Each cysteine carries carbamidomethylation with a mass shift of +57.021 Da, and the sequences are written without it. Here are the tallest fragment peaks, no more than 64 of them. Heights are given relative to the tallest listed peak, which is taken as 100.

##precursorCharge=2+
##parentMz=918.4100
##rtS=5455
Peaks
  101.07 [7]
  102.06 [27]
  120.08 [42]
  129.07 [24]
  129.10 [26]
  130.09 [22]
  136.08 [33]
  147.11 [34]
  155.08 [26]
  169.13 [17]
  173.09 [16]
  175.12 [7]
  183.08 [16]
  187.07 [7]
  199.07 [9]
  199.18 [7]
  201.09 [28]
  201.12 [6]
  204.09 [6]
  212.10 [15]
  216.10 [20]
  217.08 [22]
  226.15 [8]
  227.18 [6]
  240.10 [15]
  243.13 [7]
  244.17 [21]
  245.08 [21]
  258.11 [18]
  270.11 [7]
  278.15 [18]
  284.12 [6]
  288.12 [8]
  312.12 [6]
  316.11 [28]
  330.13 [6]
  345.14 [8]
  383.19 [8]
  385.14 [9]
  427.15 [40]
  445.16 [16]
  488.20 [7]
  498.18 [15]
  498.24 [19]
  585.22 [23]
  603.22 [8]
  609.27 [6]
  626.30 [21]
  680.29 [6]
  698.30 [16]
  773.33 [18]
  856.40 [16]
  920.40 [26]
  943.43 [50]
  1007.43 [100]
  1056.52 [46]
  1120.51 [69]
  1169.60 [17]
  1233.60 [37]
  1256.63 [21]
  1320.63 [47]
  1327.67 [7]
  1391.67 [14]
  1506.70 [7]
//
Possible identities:
#1 EAEDASLLSFM(ox)QGYMK | 0.99
PTMs: oxidation on M11; Elemental formula: C79H122N18O28S2; Monoisotopic mass: 1834.8117 Da; Bonds covered: 13 of 15; From protein: Apolipoprotein C-III (APOC3, P02656); Location: 22-37; Taxon: Homo sapiens
Ion assignments: 1007.43 -> y8; 1120.51 -> y9; 943.43 -> y8-CH4SO; 1320.63 -> y11; 1056.52 -> y9-CH4SO; 120.08 -> Imm-F; 427.15 -> b4-H2O; 1233.60 -> y10; 147.11 -> y1; 136.08 -> Imm-Y; 316.11 -> int AED; 201.09 -> b2; 102.06 -> a1; 920.40 -> y7; 129.10 -> y1-H2O; 585.22 -> b6-H2O; 217.08 -> int ED-CO; 130.09 -> y1-NH3; 1256.63 -> y11-CH4SO; 245.08 -> int ED; 626.30 -> y5; 498.24 -> y4; 278.15 -> y2; 773.33 -> y6; 1169.60 -> y10-CH4SO; 173.09 -> a2; 183.08 -> b2-H2O; 698.30 -> b7-H2O; 856.40 -> y7-CH4SO; 445.16 -> b4; 498.18 -> b5-H2O; 1391.67 -> y12; 603.22 -> b6; 101.07 -> Imm-Q; 187.07 -> int DA; 1327.67 -> y12-CH4SO; 1506.70 -> y13; 199.18 -> int LL-CO; 227.18 -> int LL; 201.12 -> int SL; 330.13 -> b3; 609.27 -> y5-NH3; 312.12 -> b3-H2O

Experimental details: The sample under study is from Homo sapiens. Experimental condition: extract: depleted plasma, basic reversed-phase peptide fraction; fraction: 8. For these spectra the fragmentation method was HCD.